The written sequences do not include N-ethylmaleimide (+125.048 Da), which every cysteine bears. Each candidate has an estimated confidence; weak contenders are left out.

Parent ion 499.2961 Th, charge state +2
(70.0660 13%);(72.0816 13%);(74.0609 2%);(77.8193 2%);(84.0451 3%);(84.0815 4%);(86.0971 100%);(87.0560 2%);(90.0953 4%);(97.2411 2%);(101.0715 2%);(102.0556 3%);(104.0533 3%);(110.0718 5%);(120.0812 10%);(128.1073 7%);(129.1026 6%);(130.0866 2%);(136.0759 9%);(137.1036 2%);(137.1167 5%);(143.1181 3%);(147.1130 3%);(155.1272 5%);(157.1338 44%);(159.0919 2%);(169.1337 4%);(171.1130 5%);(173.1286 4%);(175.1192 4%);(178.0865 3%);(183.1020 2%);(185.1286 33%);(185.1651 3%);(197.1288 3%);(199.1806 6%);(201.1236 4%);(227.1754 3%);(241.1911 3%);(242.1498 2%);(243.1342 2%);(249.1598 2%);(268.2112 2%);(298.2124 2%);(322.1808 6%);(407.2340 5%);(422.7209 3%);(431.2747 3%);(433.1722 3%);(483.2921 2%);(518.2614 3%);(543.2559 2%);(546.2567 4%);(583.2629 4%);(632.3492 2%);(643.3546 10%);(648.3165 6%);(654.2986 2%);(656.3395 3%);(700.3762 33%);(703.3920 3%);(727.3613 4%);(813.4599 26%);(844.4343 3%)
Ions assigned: y1+ +K[Label:13C(6)15N(2)] 155.1272; y2+ +I 268.2112; y3+ +Y 431.2747; y5+ +PD 643.3546; y5++ 322.1808; y6+ +G 700.3762; y7+ +I 813.4599; y7++ 407.2340; b2+ +AL 185.1286; b3+ +I 298.2124; y1-H2O+ 137.1167; a2+ 157.1338; int. IG-CO 143.1181; int. IG 171.1130; int. LI-CO 199.1806; int. LI 227.1754; int. GPDY 433.1722; imm P 70.0660; imm L/I 86.0971; imm Y 136.0759
Sequences that fit:
1. ALIGPDYIK[Label:13C(6)15N(2)] (0.99)
Formula: C41[13C]6H76N8[15N]2O13; Theoretical neutral mass: 996.5735 Da; Precursor error: +4.1 ppm; Bond coverage: 6 of 8; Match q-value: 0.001; Measured neutral mass: 996.578 Da

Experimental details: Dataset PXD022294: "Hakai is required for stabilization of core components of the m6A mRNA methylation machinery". The sample analysed here came from Drosophila melanogaster. The protease here was trypsin. These are HCD spectra acquired on Q Exactive Plus.